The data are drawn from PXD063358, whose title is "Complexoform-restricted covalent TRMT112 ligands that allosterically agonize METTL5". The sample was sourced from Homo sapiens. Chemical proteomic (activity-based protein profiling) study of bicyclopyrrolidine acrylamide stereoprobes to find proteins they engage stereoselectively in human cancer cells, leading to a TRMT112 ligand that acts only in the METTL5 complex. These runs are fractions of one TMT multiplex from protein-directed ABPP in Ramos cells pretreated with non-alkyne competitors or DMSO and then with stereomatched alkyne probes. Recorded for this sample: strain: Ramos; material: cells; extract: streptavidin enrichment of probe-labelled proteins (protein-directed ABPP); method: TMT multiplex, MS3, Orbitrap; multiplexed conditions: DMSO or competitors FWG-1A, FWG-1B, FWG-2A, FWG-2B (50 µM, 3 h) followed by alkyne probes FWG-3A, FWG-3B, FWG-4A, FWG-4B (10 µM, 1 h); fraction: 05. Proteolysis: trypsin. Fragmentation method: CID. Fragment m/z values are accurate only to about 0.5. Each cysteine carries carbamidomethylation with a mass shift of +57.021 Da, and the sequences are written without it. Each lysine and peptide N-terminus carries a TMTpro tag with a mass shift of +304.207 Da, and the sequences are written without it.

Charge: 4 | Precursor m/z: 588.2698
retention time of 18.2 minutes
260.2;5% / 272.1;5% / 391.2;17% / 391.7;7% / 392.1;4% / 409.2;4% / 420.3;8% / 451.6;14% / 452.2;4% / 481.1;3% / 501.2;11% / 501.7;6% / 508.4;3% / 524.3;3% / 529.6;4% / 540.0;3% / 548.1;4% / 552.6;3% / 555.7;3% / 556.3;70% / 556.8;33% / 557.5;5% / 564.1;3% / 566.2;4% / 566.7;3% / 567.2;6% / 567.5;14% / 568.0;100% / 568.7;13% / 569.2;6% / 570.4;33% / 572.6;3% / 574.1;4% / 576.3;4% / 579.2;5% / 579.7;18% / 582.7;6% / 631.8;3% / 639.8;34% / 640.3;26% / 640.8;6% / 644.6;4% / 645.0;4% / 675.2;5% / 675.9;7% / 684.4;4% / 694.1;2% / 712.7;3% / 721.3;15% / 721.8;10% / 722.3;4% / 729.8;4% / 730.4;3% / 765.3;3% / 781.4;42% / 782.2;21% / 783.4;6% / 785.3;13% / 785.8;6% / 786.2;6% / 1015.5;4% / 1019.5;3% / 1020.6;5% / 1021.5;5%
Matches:
1. DGSSNHVYNYQPCDHPR (prob. 99%)
PTMs: only the fixed ones
Calculated monoisotopic mass: 2349.0517 Da
Precursor mass error: -0.7 ppm
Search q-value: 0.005
Protein match: Histone-lysine N-methyltransferase EZH2 (EZH2, Q15910)
Residues: 511-527
Neutral mass: 2349.050 Da
Residues the ladder does not order: G2-S4, Y8-N9, P16-R17
Fragment ions: y2 272.1; y3-H2O or y6 2+ 391.2; y3 409.2; b1 420.3; b6 2+ 451.6; b7 2+ 501.2; y4 524.3; y13 3+ 567.5; b9 2+ 639.8; y5 684.4; b10 2+ 721.3; b5 765.3; y6 781.4; y6 isotope 782.2; b11 2+ 785.3